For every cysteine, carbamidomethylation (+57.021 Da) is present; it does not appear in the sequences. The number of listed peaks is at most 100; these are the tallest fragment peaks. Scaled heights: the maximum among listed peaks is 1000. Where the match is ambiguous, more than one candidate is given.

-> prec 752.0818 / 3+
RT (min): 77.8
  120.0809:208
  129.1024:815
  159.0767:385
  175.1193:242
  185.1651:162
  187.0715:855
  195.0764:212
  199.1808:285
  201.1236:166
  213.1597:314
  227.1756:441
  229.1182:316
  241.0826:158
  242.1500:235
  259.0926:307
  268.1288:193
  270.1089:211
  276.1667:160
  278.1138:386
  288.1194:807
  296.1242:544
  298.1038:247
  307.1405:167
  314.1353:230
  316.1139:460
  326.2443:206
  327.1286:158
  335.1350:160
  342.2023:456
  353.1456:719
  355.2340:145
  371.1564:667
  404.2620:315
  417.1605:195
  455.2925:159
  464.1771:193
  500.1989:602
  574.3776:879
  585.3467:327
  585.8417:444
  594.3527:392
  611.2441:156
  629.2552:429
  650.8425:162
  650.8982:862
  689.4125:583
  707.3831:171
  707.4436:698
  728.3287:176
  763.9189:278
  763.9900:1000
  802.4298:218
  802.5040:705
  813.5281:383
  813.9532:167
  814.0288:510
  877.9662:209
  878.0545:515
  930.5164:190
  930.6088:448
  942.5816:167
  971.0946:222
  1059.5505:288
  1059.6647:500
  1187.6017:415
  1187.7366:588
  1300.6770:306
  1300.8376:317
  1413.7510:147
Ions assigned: 353.15: b4-H2O, 371.16: b4, 500.20: b5, 296.12: b3-H2O, 404.26: y3, 175.12: y1, 314.14: b3, 195.08: b2-H2O, 276.17: y2
Sequences that fit: {"(pyro)-QTTGEEVLLIQEKLDGIKTR": 0.90}
Chemical formula: C98H168N26O34
Error: +0.9 ppm
Bonds covered: 6 of 19
Protein: Microtubule-actin cross-linking factor 1, isoforms 6/7 (MACF1, O94854)
Species: Homo sapiens
Order taken from the database: Q1-T3, E6-I17

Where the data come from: In terms of species, the sample is from Homo sapiens. Sample conditions: clinical group: histologically normal; time: adult; material: frontal cortex; extract: basic reversed-phase peptide fractionation; method: basic reversed-phase fractionation, LTQ Orbitrap Elite; fraction: 16. Digest: trypsin. These are HCD spectra.